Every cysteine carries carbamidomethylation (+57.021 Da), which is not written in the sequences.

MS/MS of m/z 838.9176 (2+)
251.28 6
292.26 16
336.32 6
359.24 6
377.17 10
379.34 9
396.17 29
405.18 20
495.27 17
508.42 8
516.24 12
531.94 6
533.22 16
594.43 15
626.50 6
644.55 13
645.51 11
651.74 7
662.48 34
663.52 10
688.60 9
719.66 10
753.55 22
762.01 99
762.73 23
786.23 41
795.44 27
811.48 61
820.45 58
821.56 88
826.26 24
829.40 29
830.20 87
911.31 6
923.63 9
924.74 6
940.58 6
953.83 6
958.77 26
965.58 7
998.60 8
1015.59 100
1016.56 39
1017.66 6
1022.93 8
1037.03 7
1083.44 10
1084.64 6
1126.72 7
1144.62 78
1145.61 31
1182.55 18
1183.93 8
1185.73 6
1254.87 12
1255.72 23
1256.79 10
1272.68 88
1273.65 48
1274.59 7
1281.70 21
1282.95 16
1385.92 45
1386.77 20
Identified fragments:
1015.59: y9
762.01: y13++
1272.68: y11
830.20: precursor-H2O++
1144.62: y10
811.48: y7
1273.65: y11 isotope
1385.92: y12
1016.56: y9 isotope
662.48: b6
1145.61: y10 isotope
396.17: y3
958.77: y8
1255.72: y11-NH3
1281.70: b12
405.18: b4
1386.77: y12 isotope
1182.55: b11
495.27: y4
533.22: b5
292.26: b3
594.43: y5
644.55: b6-H2O
516.24: b5-NH3
377.17: a4
719.66: b7
1083.44: b10
663.52: b6 isotope
1256.79: y11-NH3 isotope
379.34: y3-NH3
923.63: b9
998.60: y9-NH3
508.42: y9++
1126.72: y10-H2O
940.58: y8-H2O
924.74: b9 isotope
Leading candidate: PGHLQEGFGCVVTNR[Label:13C(6)] [99%]
Monoisotopic mass: 1675.8196 Da
Mass error: +0.6 ppm
Bonds covered: 11 of 14
Protein: SERPINE1 mRNA-binding protein 1 (SERBP1, Q8NC51)
Position in protein: 2-16

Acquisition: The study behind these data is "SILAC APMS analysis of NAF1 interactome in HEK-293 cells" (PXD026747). The specimen is from Homo sapiens. The sample: strain: Flp-In T-REx 293; material: cells; time: 3 h induction. Cleavage enzyme: trypsin. MS instrument: LTQ Orbitrap Elite. Expect fragment mass errors of up to 0.5 m/z.